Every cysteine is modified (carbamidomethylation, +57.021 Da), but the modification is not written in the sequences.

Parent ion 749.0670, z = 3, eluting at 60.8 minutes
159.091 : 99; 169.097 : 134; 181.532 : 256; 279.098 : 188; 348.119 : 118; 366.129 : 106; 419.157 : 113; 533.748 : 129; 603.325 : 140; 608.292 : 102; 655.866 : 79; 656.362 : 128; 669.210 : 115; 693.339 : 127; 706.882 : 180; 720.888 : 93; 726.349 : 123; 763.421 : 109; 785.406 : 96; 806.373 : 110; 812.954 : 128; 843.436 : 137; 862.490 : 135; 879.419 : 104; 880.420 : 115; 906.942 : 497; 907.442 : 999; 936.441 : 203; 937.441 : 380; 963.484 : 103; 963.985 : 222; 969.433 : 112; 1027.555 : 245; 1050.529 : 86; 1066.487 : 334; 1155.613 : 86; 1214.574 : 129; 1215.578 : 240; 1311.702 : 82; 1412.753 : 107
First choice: DSFTAVVITGVQPEHIQYLK (0.90)
Calculated monoisotopic mass: 2244.1790 Da
Error: +0.1 ppm
Cleavages seen: 7 of 19
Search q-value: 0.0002
From protein: Structural maintenance of chromosomes flexible hinge domain-containing protein 1 (SMCHD1, A6NHR9)
Protein's organism: Homo sapiens
Measured neutral mass: 2244.179 Da
Order taken from the database: D1-A5, G10-V11, P13-K20
Labelled peaks:
y8: 1027.555
y9: 1155.613
y11: 1311.702
y11(2+): 656.362
y12: 1412.753
y12(2+): 706.882
y13(2+): 763.421
y14(2+): 812.954
y15(2+): 862.490

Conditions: Sample from Homo sapiens. The sample: strain: JVM2; material: nuclear protein extract; genotype: BioID2 only (control); treatment: doxycycline 0.1 ug/mL and biotin 50 uM; time: 24 h; extract: streptavidin pull-down of biotinylated proteins. Proteins were digested with trypsin. Spectra were recorded on Orbitrap Fusion Lumos using HCD fragmentation.